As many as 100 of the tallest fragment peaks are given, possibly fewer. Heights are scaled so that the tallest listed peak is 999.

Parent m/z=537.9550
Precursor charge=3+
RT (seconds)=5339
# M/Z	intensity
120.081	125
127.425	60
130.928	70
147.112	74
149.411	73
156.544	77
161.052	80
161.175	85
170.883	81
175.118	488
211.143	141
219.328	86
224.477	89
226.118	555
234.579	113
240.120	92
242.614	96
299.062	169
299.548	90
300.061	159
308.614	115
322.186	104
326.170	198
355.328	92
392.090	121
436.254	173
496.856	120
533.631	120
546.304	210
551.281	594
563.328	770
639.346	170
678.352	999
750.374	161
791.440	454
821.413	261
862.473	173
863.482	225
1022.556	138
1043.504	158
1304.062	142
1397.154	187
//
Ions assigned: 175.118 is y1 +R; 322.186 is y2 +F; 563.328 is y4 +QL; 678.352 is y5 +D; 791.440 is y6 +L; 862.473 is y7 +A; 226.118 is b2 +PQ; 436.254 is b4 +PL; 551.281 is b5 +D; 750.374 is b7 +AQ; 821.413 is b8 +A; 546.304 is y4-NH3; 211.143 is PL internal; 326.170 is PLD internal; 120.081 is imm F
Top candidate: PQPLDAQALDQLFR [99%]
PTMs: none | Precursor error: +0.9 ppm | Bonds covered: 9 of 13 | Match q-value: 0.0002 | Source protein: Putative NADH dehydrogenase/NAD(P)H nitroreductase THSYN_20895 (THSYN_20895, A0A2K8UC64) | Precursor neutral mass: 1610.843 Da | Order not shown by the fragments: P1-Q2, P3-L4, A6-Q7, Q11-L12

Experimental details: Taxonomy: Candidatus Thiodictyon syntrophicum str. Cad16. Recorded for this sample: strain: Cad16T; genome: GCA_002813775.1; material: cells from in situ dialysis bag culture; medium: autotrophic Pfennig's medium II; setting: Lake Cadagno chemocline, in situ. Enzymatic digestion was performed using trypsin. Spectra were recorded on Q Exactive using HCD fragmentation.